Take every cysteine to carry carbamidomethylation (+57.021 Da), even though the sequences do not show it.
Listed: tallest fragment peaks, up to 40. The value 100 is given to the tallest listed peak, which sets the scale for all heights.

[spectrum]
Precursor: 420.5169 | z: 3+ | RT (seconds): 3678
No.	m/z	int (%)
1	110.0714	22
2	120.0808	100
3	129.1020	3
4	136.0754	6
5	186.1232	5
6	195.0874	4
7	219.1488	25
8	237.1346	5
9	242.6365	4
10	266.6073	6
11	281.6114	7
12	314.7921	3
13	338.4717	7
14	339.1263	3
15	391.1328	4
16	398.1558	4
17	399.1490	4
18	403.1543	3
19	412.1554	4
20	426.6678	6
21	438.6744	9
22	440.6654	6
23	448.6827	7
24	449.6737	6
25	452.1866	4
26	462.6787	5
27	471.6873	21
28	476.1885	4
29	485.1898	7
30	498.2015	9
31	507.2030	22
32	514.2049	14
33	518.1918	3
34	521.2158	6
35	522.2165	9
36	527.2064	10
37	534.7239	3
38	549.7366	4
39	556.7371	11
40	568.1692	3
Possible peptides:
* FVHGAADSFTVA + a calcium ion in place of two protons (+37.947 Da) (site open), 30%
Peak labels: 110.0714 [immonium H], 120.0808 [immonium F], 195.0874 [int(HG)], 219.1488 [a2], 237.1346 [int(VH)], 338.4717 [y10+++], 403.1543 [b8-H2O++], 412.1554 [b8++], 498.2015 [y10-H2O++], 507.2030 [y10++], 527.2064 [b10-H2O++], 556.7371 [y11++]

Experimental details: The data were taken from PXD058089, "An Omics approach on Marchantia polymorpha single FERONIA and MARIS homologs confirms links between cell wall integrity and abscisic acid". Derived from Marchantia polymorpha. Conditions of this sample: run type: fraction series; material: thallus with rhizoids; pooled conditions: Tak-1, Tak-2, Mpfer-1, Mpmri-1; extract: strong cation exchange fractionation; fraction: SCX fraction 7. The protein sample was treated with trypsin for digestion. MS2 spectra: HCD, acquired on Q Exactive Plus.